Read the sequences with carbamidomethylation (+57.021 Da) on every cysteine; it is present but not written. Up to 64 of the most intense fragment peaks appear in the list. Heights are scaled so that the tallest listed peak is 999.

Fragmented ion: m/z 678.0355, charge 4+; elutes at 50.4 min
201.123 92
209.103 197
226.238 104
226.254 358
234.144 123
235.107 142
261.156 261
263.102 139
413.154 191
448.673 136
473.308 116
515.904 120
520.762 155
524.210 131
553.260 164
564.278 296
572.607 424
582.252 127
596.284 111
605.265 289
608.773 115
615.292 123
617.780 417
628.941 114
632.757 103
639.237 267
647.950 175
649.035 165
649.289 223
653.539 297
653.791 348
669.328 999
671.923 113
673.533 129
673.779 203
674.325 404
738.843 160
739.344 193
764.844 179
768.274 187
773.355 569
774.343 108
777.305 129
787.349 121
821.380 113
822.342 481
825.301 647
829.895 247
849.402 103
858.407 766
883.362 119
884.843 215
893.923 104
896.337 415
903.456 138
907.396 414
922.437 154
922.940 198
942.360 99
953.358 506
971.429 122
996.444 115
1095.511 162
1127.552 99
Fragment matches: 553.260: y9++, 617.780: y10++, 674.325: y11++, 738.843: y12++, 822.342: y13++, 907.396: y15++, 605.265: y15+++, 628.941: y16+++, 971.429: y17++, 647.950: y17+++, 209.103: b2, 524.210: b5, 639.237: b6, 768.274: b7, 825.301: b8, 413.154: b8++, 896.337: b9, 448.673: b9++, 953.358: b10, 608.773: y10-H2O++, 773.355: y13-H3PO4++, 829.895: y14-H3PO4++, 858.407: y15-H3PO4++, 893.923: y16-H3PO4++, 922.437: y17-H3PO4++, 632.757: b13-H3PO4++, 653.539: prec-H3PO4++++, 673.533: prec-H2O++++, 673.779: prec-NH3++++, 653.791: prec-H3PO4++++ M+1, 739.344: y12++ M+1, 922.940: y17-H3PO4++ M+1
Potential peptides:
#1 AHEGEDEGAGLS[Phospho]ELEEEDDDAKRK (confidence 99%)
Chemical formula: C105H166N31O51P; Mass error: +1.6 ppm; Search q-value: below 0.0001; Observed mass: 2708.113 Da
Probably mixed in: EVSHEWDLVNK [z=2] - 261.156: y2, 473.308: y4, 582.252: b5, 883.362: b7, 903.456: y7, 996.444: b8, 1095.511: b9, 1127.552: y9

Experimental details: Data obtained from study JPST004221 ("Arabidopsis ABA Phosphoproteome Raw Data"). Source organism: Arabidopsis thaliana. Experimental condition: strain: Col-0; genotype: wild type; material: root; treatment: abscisic acid (ABA); dose: 50 µM; time: 0 min; extract: phosphopeptide enrichment (HAMMOC). The sample was digested using trypsin. Recorded with HCD fragmentation (instrument: Q Exactive).